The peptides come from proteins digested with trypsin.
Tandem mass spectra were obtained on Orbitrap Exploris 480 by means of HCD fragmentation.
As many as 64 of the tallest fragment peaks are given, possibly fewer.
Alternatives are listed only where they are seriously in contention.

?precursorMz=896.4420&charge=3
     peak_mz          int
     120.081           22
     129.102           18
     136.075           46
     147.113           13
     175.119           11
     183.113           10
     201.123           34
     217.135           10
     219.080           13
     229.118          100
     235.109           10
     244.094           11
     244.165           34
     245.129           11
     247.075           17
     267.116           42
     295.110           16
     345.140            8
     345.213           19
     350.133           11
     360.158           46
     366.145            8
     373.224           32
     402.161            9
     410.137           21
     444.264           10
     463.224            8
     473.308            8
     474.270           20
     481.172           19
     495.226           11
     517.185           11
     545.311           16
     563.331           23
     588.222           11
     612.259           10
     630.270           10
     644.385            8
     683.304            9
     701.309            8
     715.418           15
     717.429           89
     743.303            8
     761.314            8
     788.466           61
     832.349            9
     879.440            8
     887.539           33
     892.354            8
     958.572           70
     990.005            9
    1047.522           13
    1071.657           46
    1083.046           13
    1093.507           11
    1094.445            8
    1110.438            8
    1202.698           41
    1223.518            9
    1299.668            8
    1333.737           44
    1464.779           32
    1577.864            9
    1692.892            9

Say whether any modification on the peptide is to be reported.
No reportable modification.

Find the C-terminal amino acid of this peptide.
The residue is lysine (K).

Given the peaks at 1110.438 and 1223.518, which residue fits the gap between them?
Between the peaks lies a gap of 113.080, matching leucine or isoleucine (L/I), for which the residue mass is 113.084.

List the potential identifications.
IDMYADGTQDLMMMIAVAPFKTPK
Estimated probability: 0.90

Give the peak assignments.
147.113 (y(1)), 244.165 (y(2)), 345.213 (y(3)), 473.308 (y(4)), 717.429 (y(6)), 788.466 (y(7)), 887.539 (y(8)), 958.572 (y(9)), 1071.657 (y(10)), 1202.698 (y(11)), 1333.737 (y(12)), 1464.779 (y(13)), 1577.864 (y(14)), 1692.892 (y(15)), 990.005 (y(18)²⁺), 1047.522 (y(19)²⁺), 1083.046 (y(20)²⁺), 229.118 (b(2)), 360.158 (b(3)), 1110.438 (b(10)), 1223.518 (b(11)), 129.102 (y(1)-H2O), 201.123 (a(2)), 217.135 (internal LM-CO), 219.080 (internal DM-CO), 235.109 (internal YA), 244.094 (internal QD), 245.129 (internal LM), 247.075 (internal DM), 267.116 (internal MY-CO), 295.110 (internal MY), 345.140 (internal TQD), 350.133 (internal YAD), 366.145 (internal MYA), 373.224 (internal PFK), 402.161 (internal DGTQ), 410.137 (internal DMY), 444.264 (internal APFK), 474.270 (internal PFKT), 481.172 (internal DMYA), 120.081 (F immonium), 136.075 (Y immonium)

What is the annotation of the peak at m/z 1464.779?
The m/z 1464.779 peak is y(13), meaning the last 13 residues (MMMIAVAPFKTPK), charge 1+.